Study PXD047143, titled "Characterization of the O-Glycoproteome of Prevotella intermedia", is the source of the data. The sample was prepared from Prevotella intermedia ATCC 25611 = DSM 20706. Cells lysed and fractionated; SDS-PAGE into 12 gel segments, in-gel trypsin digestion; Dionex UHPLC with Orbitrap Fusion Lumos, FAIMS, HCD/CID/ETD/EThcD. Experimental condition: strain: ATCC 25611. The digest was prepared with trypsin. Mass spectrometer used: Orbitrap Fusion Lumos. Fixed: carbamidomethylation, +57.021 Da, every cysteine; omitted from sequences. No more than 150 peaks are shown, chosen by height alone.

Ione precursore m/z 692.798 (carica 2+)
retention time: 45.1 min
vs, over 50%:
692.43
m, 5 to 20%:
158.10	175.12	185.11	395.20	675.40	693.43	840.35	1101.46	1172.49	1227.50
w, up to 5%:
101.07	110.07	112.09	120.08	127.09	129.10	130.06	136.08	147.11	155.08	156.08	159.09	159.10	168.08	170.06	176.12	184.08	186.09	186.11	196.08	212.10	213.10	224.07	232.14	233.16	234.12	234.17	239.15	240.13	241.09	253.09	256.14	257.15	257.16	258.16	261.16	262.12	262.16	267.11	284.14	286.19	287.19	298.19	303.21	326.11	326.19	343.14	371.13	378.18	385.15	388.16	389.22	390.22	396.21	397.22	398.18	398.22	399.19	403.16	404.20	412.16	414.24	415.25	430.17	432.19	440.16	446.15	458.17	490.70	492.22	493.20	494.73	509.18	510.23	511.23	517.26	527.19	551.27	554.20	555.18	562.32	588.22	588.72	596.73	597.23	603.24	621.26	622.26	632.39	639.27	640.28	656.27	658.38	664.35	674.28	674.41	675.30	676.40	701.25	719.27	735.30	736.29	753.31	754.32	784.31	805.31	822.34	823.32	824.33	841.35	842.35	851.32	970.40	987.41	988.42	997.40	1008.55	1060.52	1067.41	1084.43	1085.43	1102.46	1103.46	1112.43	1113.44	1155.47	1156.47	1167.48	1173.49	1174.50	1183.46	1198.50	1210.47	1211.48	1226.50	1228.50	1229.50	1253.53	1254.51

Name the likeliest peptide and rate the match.
[+26.0157]-WANFSNEDYGR (0.85)

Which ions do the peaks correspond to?
  112.09 R-NH3 immonium
  120.08 F immonium
  136.08 Y immonium
  159.09 W immonium
  175.12 y1
  176.12 y1 iso1
  185.11 a1
  186.09 internal-AN
  186.11 a1 iso1
  213.10 b1
  232.14 y2
  234.12 internal-NF-CO
  256.14 a2
  257.15 a2 iso1
  262.12 internal-NF
  284.14 b2
  378.18 y3-NH3
  395.20 y3
  396.21 y3 iso1
  398.18 b3
  399.19 b3 iso1
  412.16 y7-NH3^2+
  446.15 internal-SNED
  492.22 y4-H2O
  493.20 y4-NH3
  510.23 y4
  511.23 y4 iso1
  621.26 y5-H2O
  622.26 y5-H2O iso1
  639.27 y5
  640.28 y5 iso1
  735.30 y6-H2O
  736.29 y6-NH3
  753.31 y6
  754.32 y6 iso1
  822.34 y7-H2O
  823.32 y7-NH3
  824.33 y7-NH3 iso1
  840.35 y7
  841.35 y7 iso1
  842.35 y7 iso2
  970.40 y8-NH3
  987.41 y8
  988.42 y8 iso1
  1084.43 y9-NH3
  1085.43 y9-NH3 iso1
  1101.46 y9
  1102.46 y9 iso1
  1103.46 y9 iso2
  1155.47 y10-NH3
  1156.47 y10-NH3 iso1
  1172.49 y10
  1173.49 y10 iso1
  1174.50 y10 iso2
  1210.47 b10
  1211.48 b10 iso1

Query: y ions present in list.
y1, y2, y3, y4, y5, y6, y7, y8, y9 and y10.